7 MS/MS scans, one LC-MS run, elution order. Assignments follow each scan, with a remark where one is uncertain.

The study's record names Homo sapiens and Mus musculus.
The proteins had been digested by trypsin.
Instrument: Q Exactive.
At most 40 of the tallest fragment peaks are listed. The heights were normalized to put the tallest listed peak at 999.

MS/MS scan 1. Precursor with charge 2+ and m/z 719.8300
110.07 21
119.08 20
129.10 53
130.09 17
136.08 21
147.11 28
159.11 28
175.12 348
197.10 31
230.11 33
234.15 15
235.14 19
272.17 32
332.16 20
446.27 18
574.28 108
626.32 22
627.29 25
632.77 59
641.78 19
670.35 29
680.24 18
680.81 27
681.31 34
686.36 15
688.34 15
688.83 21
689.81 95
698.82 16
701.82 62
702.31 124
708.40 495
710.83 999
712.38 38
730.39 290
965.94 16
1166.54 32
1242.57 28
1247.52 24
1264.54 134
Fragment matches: nothing assigned
Peptide candidates: unassigned

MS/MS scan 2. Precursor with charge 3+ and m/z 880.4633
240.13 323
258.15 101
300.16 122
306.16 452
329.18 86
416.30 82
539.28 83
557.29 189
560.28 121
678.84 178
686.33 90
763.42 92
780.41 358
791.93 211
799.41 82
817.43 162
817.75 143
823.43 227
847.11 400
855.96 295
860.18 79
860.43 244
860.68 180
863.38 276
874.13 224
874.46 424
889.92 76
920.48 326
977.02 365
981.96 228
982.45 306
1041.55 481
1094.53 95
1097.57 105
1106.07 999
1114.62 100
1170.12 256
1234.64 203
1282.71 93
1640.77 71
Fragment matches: 416.30 = y3 +KIR | 1114.62 = y9 | 1282.71 = y11 +PA | 763.42 = y13 2+ +SR | 791.93 = y14 2+ +G | 855.96 = y15 2+ +Q | 920.48 = y16 2+ +E | 977.02 = y17 2+ +L | 1041.55 = y18 2+ +E | 1106.07 = y19 2+ +E | 1170.12 = y20 2+ +K | 780.41 = y20 3+ | 1234.64 = y21 2+ +E | 823.43 = y21 3+ | 847.11 = y22 3+ +A | 300.16 = b3 +VAE | 557.29 = b5 +KE | 686.33 = b6 +E | 799.41 = b7 +L | 678.84 = b12 2+ | 329.18 = y5-NH3 2+ | 539.28 = b5-H2O | 874.13 = p-H2O 3+ | 874.46 = p-NH3 3+ | 240.13 = EK-H2O internal | 258.15 = EK internal
Peptide candidates:
1. VAEKEELEQGSRPAPTLEEEKIR via the M+1 peak [very high]
Mods: none | Molecular formula: C112H188N32O41 | Calculated mass: 2637.3610 Da | Matched intensity: 72% | Bonds covered: 13 of 22 | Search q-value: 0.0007

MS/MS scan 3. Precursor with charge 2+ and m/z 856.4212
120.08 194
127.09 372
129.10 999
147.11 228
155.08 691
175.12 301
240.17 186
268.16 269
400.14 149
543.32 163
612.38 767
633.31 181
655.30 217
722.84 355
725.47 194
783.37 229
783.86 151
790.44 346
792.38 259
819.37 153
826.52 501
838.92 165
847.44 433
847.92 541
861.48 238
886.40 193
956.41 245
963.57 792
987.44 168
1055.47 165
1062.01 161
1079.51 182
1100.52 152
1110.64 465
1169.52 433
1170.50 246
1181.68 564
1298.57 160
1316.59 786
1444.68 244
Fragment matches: 147.11 = y1 +K | 633.31 = y6 | 956.41 = y8 +WD(na) | 1055.47 = y9 +V | 1169.52 = y10 +N | 1316.59 = y11 +F | 1444.68 = y12 +K | 722.84 = y12 2+ | 155.08 = b2 +GP | 268.16 = b3 +I | 543.32 = b5 +KF | 1079.51 = b9 | 783.37 = b14 2+ | 129.10 = y1-H2O | 1298.57 = y11-H2O | 127.09 = a2 | 240.17 = a3 | 847.92 = p-NH3 2+ | 120.08 = Imm-F
Peptide candidates:
1. GPIKFNVWDTAGQEK with a sodium ion in place of a proton (+21.982 Da) (unlocalised) [high]

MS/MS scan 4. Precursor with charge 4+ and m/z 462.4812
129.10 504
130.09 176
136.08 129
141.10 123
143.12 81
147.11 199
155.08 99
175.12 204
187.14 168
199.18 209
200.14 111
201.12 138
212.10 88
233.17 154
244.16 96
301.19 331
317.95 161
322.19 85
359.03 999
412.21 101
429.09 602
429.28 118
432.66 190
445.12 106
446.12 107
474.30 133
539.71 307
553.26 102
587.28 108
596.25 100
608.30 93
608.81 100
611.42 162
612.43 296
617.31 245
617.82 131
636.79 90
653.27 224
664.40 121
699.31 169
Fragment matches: 147.11 = y1 +K | 244.16 = y2 +P | 301.19 = y3 +G | 429.28 = y4 +K | 617.31 = y11 2+ | 129.10 = y1-H2O | 130.09 = y1-NH3 | 608.30 = y11-H2O 2+ | 141.10 = a2 | 608.81 = y11-H2O 2+ isotope
Peptide candidates:
1. APNISMPDVDLNLKGPK with a calcium ion in place of two protons (+37.947 Da); the site is not settled [low]

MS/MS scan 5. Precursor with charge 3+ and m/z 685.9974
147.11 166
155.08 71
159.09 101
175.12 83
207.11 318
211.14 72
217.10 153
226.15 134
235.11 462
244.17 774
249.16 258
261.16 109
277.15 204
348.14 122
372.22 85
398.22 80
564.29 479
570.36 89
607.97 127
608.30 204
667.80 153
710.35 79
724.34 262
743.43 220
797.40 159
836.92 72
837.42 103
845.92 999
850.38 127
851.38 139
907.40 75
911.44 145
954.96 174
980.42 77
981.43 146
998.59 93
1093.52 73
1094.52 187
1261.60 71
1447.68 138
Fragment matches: 147.11 = y1 +K | 244.17 = y2 +P | 570.36 = y5 +VNL | 1261.60 = y12 | 797.40 = y15 2+ +GFK | 845.92 = y16 2+ +P | 564.29 = y16 3+ | 911.44 = y17 2+ +M | 607.97 = y17 3+ | 954.96 = y18 2+ +S | 235.11 = b2 +FS | 850.38 = b16 2+ | 226.15 = y2-H2O | 836.92 = y16-H2O 2+ | 837.42 = y16-NH3 2+ | 217.10 = b2-H2O | 348.14 = b3-H2O | 207.11 = a2 | 155.08 = PG internal | 211.14 = LP internal | 608.30 = y17 3+ isotope
Peptide candidates:
1. FSMPGFKGEGPDVDVNLPK with a sodium ion in place of a proton (+21.982 Da); the site is not settled [high]

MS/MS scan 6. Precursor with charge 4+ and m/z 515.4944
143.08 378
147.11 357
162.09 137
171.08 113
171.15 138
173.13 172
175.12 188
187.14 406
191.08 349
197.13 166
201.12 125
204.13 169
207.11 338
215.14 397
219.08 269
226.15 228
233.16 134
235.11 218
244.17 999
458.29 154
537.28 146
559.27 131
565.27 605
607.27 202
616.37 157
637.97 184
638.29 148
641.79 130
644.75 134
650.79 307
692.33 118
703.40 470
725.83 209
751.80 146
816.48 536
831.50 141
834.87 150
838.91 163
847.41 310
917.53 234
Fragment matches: 147.11 = y1 +K | 244.17 = y2 +P | 458.29 = y4 +TL | 847.41 = y16 2+ | 565.27 = y16 3+ | 637.97 = y18 3+ +SM | 235.11 = b2 +FS | 644.75 = b12 2+ | 751.80 = b14 2+ +VD | 226.15 = y2-H2O | 207.11 = a2
Peptide candidates:
1. FSMPGFKGEGPDVDVTLPK and a calcium ion in place of two protons (+37.947 Da), position not fixed by the fragments [low]

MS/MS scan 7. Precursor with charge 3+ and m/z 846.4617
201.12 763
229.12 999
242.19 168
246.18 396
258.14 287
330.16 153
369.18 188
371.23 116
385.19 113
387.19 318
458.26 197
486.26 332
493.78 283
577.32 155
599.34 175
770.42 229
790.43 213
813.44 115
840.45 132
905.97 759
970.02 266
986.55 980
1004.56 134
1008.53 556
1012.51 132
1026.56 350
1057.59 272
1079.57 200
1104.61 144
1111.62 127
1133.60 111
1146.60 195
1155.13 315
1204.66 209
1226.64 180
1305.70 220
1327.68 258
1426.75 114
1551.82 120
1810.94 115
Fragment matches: nothing assigned
Peptide candidates: no confident match